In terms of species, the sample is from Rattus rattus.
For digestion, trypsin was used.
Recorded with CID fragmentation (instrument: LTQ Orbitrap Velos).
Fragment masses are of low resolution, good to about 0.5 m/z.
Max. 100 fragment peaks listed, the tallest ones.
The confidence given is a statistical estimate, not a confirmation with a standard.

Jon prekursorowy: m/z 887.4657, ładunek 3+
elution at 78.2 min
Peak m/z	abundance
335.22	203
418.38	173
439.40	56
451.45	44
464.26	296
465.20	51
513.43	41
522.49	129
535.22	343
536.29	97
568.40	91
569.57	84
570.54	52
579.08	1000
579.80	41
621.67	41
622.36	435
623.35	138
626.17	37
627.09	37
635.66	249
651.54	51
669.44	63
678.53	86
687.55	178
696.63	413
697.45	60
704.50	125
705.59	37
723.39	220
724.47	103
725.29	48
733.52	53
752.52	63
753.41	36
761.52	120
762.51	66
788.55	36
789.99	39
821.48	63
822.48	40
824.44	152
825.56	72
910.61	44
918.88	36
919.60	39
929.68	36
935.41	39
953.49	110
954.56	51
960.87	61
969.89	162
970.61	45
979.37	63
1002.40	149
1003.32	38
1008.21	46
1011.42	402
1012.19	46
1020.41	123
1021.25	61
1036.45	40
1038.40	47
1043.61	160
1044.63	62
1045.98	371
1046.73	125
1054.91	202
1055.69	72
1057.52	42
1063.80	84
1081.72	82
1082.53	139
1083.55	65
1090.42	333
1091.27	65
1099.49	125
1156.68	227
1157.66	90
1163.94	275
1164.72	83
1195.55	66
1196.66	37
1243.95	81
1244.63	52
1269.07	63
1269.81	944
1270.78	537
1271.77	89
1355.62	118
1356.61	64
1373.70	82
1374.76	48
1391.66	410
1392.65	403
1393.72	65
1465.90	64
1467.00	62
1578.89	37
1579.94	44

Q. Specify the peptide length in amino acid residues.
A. A total of 22 residues.

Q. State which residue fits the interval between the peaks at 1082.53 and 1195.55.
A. They sit 113.02 apart, and that matches leucine or isoleucine (L/I) (residue mass 113.08).

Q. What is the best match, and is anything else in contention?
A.
1) (itraq8)-LGTQGPGQLIPVIEETTSAEC(cam)R (0.99)

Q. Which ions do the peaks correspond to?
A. {"335.22": "y2", "418.38": "b1", "464.26": "y3", "465.20": "y3 13C", "522.49": "b8(2+)", "535.22": "y4", "536.29": "y4 13C", "579.08": "b9(2+)", "622.36": "y5", "623.35": "y5 13C", "635.66": "b10(2+)", "687.55": "y12-H2O(2+) or b4-NH3", "696.63": "y12(2+)", "704.50": "b4", "705.59": "b4 13C", "723.39": "y6", "724.47": "y6 13C", "761.52": "b5", "762.51": "b5 13C", "824.44": "y7", "825.56": "y7 13C", "935.41": "y8-H2O", "953.49": "y8", "954.56": "y8 13C", "969.89": "b16(2+)", "1011.42": "b17-H2O(2+)", "1020.41": "b17(2+)", "1043.61": "b8", "1044.63": "b8 13C", "1054.91": "b18-H2O(2+)", "1063.80": "b18(2+)", "1082.53": "y9", "1083.55": "y9 13C", "1090.42": "b19-H2O(2+)", "1099.49": "b19(2+)", "1156.68": "b9", "1157.66": "b9 13C", "1163.94": "b20(2+)", "1195.55": "y10", "1196.66": "y10 13C", "1243.95": "b21(2+)", "1269.81": "b10", "1270.78": "b10 13C", "1373.70": "y12-H2O", "1374.76": "y12-H2O 13C", "1391.66": "y12", "1392.65": "y12 13C", "1465.90": "b12", "1467.00": "b12 13C"}

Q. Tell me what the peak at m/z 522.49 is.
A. Peak m/z 522.49 -> b8(2+): the first 8 residues (LGTQGPGQ), charge 2+.

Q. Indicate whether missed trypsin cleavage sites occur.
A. No missed cleavages.